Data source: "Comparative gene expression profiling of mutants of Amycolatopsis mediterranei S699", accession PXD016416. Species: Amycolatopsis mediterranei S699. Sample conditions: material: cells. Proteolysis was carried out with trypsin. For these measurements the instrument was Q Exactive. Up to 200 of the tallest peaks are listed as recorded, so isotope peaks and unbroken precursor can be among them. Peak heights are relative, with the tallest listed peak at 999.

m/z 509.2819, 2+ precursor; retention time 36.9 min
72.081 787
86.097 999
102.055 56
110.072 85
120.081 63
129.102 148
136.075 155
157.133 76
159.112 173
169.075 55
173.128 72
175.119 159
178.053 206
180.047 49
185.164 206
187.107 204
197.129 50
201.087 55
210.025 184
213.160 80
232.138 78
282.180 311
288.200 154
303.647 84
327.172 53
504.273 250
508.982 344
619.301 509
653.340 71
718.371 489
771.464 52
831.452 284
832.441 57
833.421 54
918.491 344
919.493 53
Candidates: {"VSLVDSELR": "99%"}
Modifications: none
Share of listed intensity explained: 72%
Bond coverage: 7 of 8
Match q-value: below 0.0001
From protein: HSP90 family heat shock protein (RAM_43550, A0A9R0P6K6)
Species: Amycolatopsis mediterranei
Precursor neutral mass: 1016.549 Da
Order not fixed by the main ion series: S6-E7
Peak labels: y1 = 175.12 | y2 = 288.20 | y4 = 504.27 | y5 = 619.30 | y6 = 718.37 | y7 = 831.45 | y8 = 918.49 | b2 = 187.11 | b3-18 = 282.18 | a2 = 159.11 | internal-LV-28 = 185.16 | internal-LV = 213.16 | imm. V = 72.08 | imm. L/I = 86.10 | imm. E = 102.06 | y8 isotope = 919.49